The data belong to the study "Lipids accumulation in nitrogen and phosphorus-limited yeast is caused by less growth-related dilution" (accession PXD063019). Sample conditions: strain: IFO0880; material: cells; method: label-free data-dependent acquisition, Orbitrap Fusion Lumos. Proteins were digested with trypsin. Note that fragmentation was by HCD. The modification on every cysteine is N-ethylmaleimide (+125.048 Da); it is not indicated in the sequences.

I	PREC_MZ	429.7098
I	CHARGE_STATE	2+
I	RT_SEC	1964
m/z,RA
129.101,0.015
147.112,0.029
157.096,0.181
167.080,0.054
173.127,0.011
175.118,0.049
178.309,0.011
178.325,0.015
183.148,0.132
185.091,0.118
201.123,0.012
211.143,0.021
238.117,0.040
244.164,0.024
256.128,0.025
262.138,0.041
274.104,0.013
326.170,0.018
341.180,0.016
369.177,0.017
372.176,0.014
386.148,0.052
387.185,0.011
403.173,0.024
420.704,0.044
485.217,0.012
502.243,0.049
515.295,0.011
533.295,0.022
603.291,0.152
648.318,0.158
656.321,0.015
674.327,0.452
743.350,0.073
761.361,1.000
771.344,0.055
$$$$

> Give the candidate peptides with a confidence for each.
1. PSATVCR | 0.99

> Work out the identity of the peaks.
157.10 a2; 167.08 b2-H2O; 173.13 TV-CO internal; 175.12 y1; 185.09 b2; 201.12 TV internal; 238.12 b3-H2O; 256.13 b3; 372.18 y6-H2O²⁺; 386.15 y2-NH3; 403.17 y2; 420.70 prec-H2O²⁺; 485.22 y3-NH3; 502.24 y3; 603.29 y4; 656.32 y5-H2O; 674.33 y5; 743.35 y6-H2O; 761.36 y6

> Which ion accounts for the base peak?
The peak at m/z 761.361 belongs to y6, i.e. the last 6 residues (SATVCR), charge 1+.

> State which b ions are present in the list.
b2 and b3.

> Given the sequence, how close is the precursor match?
The theoretical m/z is 429.7105, which gives an error of -1.7 ppm.

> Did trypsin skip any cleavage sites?
Missed cleavages: none.